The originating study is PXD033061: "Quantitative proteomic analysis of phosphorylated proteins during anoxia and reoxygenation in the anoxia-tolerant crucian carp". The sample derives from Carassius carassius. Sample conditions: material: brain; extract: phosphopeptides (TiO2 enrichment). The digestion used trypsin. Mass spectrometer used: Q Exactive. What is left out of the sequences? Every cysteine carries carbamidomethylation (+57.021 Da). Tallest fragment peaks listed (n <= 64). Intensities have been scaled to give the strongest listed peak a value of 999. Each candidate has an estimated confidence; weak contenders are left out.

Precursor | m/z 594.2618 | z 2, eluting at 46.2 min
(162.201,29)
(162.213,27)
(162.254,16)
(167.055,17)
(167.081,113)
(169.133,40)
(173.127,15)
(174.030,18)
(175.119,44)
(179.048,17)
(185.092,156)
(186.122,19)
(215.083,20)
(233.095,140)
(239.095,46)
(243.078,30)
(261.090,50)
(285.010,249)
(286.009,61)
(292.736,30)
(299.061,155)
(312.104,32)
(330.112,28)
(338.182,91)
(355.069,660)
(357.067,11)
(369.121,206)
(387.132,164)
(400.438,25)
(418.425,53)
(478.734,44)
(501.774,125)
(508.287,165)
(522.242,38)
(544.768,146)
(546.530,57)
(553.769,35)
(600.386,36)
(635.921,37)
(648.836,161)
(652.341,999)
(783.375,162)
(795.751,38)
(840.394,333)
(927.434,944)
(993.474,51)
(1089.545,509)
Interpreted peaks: 175.119 [y1] | 338.182 [y2] | 508.287 [y4] | 652.341 [y6] | 783.375 [y7] | 840.394 [y8] | 927.434 [y9] | 261.090 [b2] | 243.078 [b2-H2O] | 330.112 [b3-H2O] | 387.132 [b4-H2O] | 233.095 [a2]
Proposed peptide: EMSGMGSGIYR
Conf.: 99%
Other candidates: none found
Mods: none; Monoisotopic mass: 1186.5111 Da; Precursor error: -1.7 ppm; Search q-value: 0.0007; Measured neutral mass: 1186.509 Da; Order taken from the database: E1-M2, G6-S7, G8-I9